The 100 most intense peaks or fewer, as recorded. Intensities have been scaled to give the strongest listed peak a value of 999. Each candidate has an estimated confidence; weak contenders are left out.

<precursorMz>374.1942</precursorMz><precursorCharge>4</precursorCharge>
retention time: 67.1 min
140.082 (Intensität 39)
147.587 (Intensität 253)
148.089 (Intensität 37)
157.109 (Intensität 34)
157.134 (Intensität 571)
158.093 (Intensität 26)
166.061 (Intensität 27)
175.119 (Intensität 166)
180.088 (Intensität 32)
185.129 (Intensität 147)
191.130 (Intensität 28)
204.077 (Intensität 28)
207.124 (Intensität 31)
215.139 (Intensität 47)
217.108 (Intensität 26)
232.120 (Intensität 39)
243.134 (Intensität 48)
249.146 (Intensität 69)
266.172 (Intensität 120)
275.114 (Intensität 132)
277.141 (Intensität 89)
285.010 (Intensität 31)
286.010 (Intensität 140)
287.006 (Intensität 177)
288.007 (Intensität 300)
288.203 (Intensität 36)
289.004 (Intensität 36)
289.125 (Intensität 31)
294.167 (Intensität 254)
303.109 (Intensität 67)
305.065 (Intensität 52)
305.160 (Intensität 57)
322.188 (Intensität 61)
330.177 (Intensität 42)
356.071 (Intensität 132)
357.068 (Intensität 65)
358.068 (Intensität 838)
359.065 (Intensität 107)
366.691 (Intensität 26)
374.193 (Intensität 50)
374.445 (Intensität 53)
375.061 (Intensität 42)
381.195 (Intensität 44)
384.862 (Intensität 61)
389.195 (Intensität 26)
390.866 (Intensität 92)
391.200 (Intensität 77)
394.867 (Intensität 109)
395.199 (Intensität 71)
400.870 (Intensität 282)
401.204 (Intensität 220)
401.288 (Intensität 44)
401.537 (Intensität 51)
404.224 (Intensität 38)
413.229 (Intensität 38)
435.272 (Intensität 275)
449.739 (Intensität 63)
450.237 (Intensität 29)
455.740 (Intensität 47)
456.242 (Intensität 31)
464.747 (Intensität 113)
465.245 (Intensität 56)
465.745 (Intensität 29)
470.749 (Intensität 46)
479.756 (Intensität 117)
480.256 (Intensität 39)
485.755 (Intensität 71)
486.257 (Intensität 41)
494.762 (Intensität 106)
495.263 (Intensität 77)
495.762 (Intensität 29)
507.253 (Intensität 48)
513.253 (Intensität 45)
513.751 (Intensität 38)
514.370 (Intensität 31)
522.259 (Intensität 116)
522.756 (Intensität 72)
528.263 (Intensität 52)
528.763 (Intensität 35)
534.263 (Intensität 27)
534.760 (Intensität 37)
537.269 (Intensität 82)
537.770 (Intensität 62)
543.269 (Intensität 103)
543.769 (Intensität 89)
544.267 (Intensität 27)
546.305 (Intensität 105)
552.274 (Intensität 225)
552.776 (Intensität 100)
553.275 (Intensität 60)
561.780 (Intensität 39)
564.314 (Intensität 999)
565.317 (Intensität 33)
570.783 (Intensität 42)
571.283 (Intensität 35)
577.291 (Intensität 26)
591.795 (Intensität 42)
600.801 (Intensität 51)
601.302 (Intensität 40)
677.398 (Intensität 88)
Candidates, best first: unknown

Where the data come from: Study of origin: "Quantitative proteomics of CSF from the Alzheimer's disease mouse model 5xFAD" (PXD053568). Sample organism: Mus musculus. Experimental condition: material: cerebrospinal fluid. Proteins were proteolysed with trypsin. Acquired on Q Exactive HF with HCD.